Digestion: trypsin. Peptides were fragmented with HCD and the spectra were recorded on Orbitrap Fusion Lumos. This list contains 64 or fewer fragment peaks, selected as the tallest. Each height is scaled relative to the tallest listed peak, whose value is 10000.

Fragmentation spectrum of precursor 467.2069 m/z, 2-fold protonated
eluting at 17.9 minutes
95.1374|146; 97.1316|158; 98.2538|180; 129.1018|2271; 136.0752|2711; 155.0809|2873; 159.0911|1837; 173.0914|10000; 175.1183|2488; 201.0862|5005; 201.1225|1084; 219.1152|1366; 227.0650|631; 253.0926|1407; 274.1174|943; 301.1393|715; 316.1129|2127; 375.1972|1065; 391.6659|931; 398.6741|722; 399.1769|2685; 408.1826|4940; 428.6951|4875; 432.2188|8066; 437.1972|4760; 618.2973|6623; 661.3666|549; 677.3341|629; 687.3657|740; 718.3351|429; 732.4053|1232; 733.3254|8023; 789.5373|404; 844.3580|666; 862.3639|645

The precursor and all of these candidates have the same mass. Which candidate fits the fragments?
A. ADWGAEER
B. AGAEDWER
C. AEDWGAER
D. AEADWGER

C

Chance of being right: 0.99
Ions assigned:
imm. W 159.0911
a2 173.0914
y1 175.1183
b2 201.0862
y5-NH3++ 301.1393
b3 316.1129
y3 375.1972
y4 432.2188
y5 618.2973
y6 733.3254
y7-H2O 844.3580
y7 862.3639